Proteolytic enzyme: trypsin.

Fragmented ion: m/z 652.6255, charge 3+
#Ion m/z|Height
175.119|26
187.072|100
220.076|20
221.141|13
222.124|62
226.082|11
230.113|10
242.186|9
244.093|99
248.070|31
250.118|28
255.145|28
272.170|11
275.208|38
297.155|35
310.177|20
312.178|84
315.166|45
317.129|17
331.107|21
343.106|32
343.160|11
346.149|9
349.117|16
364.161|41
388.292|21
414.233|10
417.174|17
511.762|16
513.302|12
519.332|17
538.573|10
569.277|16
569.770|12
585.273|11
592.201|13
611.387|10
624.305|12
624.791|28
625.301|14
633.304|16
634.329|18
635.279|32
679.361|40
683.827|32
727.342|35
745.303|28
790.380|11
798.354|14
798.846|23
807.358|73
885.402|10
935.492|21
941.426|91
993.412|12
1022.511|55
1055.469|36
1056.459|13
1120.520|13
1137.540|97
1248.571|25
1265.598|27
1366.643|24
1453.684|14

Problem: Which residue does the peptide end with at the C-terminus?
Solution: Lysine (K).

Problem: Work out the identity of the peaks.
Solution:
187.072 b2
244.093 b3
1137.540 y9
807.358 y13 2+
1022.511 y8
315.166 a4
679.361 y5
275.208 y2
727.342 y12 2+
683.827 y11 2+
248.070 internal C[Carbamidomethyl]S
624.791 y10-NH3 2+
1265.598 y10
1248.571 y10-NH3
1366.643 y11
798.846 y13-NH3 2+
388.292 y3
331.107 internal C[Carbamidomethyl]ST-H2O
220.076 internal C[Carbamidomethyl]S-CO
519.332 y4
317.129 internal GVC[Carbamidomethyl]
633.304 y10 2+
569.277 y9 2+
349.117 internal C[Carbamidomethyl]ST
511.762 y8 2+
1453.684 y12
798.354 y13-H2O 2+
1120.520 y9-NH3
343.160 b4
226.082 b3-H2O
885.402 y15 2+
230.113 internal TQ
242.186 internal LK

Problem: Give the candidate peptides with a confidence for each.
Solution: GEGVC[Carbamidomethyl]STQN[Deamidated]SQQC[Carbamidomethyl]MLKK
Assignment confidence: confident, 99%

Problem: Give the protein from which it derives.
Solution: Acrosomal protein SP-10 isoform X1 (ACRV1, A0A8U0NSS9, Mustela putorius), residues 255 to 271.